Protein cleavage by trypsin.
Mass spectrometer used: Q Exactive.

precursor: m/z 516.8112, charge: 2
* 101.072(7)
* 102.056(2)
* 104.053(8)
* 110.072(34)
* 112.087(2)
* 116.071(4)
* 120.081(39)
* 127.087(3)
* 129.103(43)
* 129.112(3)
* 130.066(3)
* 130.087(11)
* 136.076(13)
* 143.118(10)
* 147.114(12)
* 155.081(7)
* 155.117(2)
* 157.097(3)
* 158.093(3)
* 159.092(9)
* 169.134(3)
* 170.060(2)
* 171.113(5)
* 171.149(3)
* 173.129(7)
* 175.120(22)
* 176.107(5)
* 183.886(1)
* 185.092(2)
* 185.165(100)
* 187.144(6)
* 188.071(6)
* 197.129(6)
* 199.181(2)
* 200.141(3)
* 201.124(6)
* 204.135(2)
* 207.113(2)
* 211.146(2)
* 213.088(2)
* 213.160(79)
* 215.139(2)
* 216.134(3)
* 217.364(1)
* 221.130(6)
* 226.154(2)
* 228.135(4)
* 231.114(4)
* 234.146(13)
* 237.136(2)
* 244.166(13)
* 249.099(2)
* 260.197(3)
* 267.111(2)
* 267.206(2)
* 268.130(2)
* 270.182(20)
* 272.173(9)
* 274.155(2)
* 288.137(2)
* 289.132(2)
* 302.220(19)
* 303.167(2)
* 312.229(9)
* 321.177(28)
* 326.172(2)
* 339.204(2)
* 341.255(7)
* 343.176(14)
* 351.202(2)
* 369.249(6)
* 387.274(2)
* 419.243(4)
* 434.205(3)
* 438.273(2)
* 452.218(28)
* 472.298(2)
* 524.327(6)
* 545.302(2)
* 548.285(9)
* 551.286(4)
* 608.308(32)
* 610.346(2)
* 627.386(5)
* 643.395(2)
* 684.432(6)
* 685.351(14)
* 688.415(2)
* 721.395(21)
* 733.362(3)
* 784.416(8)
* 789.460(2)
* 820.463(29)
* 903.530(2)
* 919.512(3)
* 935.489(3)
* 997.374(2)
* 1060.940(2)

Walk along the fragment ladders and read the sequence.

A precursor at m/z 516.8112 with charge 2+ means a neutral mass of 1031.608 Da.

With water plus a proton (19.018) as the starting point, the y ladder from the C-terminus reads:
y1 147.114: +128.096 = K
y2 234.146: +87.032 = S
y3 321.177: +87.031 = S
y4 452.218: +131.041 = M
y5 551.286: +99.068 = V
y6 608.308: +57.022 = G
y7 721.395: +113.087 = L/I
y8 820.463: +99.068 = V
Between the last y ion and the whole peptide (MH+): 212.15 = tentatively L/I + V, order unknown

b series from the N-terminal end, starting value H+ (1.007):
b2 213.160: +212.153 = tentatively L/I + V, order unknown
b3 312.229: +99.069 = V

The steps fix <212.153>VLGVMSSK, where a mass stands for residues that they leave open. Any L could be I.

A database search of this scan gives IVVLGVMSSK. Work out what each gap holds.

212.153 = IV (calculated 212.152)
Whole peptide: calculated 1031.605 Da, measured 1031.608.

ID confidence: 99%
Assignments: [(104.053, "immonium M"), (129.103, "y1-H2O"), (130.087, "y1-NH3"), (143.118, "internal LG-CO"), (147.114, "y1"), (157.097, "internal GV"), (171.113, "internal LG"), (185.165, "a2"), (213.160, "b2"), (216.134, "y2-H2O"), (234.146, "y2"), (270.182, "internal VLG"), (288.137, "internal GVM"), (303.167, "y3-H2O"), (312.229, "b3"), (321.177, "y3"), (369.249, "internal VVLG"), (434.205, "y4-H2O"), (452.218, "y4"), (551.286, "y5"), (608.308, "y6"), (721.395, "y7"), (820.463, "y8")]